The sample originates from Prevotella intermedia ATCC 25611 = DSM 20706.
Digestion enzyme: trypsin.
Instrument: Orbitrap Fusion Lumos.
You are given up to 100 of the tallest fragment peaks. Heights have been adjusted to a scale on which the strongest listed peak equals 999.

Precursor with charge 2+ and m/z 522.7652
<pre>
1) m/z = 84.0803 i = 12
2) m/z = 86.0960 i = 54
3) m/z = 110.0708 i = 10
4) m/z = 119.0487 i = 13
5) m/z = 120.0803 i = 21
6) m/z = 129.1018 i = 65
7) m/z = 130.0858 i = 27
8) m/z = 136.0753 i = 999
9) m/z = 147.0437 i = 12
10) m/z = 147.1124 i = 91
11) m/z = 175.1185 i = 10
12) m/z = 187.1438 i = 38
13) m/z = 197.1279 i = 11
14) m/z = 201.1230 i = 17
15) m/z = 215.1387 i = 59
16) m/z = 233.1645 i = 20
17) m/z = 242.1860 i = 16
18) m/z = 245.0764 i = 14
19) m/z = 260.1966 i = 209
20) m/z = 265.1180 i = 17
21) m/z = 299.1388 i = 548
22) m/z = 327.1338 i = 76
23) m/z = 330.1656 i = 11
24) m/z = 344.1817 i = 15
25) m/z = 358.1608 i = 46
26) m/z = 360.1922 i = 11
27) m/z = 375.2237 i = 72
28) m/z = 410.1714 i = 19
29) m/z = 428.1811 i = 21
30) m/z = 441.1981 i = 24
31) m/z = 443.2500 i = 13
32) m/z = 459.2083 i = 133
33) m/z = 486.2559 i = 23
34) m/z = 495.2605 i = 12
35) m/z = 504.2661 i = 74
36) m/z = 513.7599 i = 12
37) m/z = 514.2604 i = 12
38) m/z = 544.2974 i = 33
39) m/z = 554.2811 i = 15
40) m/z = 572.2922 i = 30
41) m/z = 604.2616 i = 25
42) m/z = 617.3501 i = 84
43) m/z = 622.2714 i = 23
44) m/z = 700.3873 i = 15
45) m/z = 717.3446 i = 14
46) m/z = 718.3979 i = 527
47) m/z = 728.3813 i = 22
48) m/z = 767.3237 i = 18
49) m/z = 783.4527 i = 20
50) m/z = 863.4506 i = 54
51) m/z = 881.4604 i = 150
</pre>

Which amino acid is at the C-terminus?
K, that is, lysine.

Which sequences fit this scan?
YYTLEDIK 99%

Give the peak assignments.
- 84.08: imm(K-NH3)
- 86.10: imm(L/I)
- 129.10: y1-H2O
- 130.09: y1-NH3
- 136.08: imm(Y)
- 147.11: y1
- 187.14: internal TL-CO
- 197.13: internal TL-H2O
- 215.14: internal TL
- 242.19: y2-H2O
- 245.08: internal ED
- 260.20: y2
- 265.12: internal YT
- 299.14: a2
- 327.13: b2
- 344.18: internal TLE
- 358.16: internal LED
- 375.22: y3
- 410.17: b3-H2O
- 428.18: b3
- 459.21: internal TLED
- 486.26: y4-H2O
- 504.27: y4
- 513.76: precursor-H2O^2
- 514.26: precursor-H2O^2+i
- 617.35: y5
- 700.39: y6-H2O
- 718.40: y6
- 767.32: b6-H2O
- 863.45: y7-H2O
- 881.46: y7

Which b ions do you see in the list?
b2 and b3.

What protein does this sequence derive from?
DUF2059 domain-containing protein (CLI71_04390, A0A2A6EGZ6), residues 101 to 108 (shared; other genes: 2).

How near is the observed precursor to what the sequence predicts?
The calculated value is m/z 522.7660, and the resulting error is -1.6 ppm.